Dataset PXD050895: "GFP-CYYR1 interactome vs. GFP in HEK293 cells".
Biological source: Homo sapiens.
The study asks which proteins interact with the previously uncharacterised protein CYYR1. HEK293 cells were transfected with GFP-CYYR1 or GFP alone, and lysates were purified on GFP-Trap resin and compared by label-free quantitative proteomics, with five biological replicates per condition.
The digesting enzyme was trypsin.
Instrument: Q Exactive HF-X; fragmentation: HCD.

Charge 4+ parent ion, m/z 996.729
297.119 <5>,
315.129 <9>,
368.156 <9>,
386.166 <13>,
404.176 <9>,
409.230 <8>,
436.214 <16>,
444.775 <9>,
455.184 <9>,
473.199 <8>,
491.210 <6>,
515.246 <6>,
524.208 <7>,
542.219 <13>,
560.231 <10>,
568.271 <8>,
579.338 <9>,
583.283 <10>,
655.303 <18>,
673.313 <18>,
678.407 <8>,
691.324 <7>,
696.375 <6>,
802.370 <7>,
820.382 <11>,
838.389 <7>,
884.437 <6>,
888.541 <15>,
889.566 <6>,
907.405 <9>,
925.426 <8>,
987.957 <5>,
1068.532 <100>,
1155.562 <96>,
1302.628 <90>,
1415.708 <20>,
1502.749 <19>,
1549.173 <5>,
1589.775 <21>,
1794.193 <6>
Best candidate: SLAIELLDKVNNPDHSTYHDFDDDDPEPLVAVPHR (0.60)
Marked peaks:
888.541: y_8
579.338: y_5
444.775: y_8(2+)
678.407: y_6
409.230: y_3
Probably mixed in: SASSASSLFSPSSTLFSSSR [z=2] - b_5 404.176, y_4 436.214, b_6 491.210, y_5 583.283, b_8 691.324, b_10 925.426, y_10 1068.532, y_11 1155.562, y_12 1302.628, y_14 1502.749, y_15 1589.775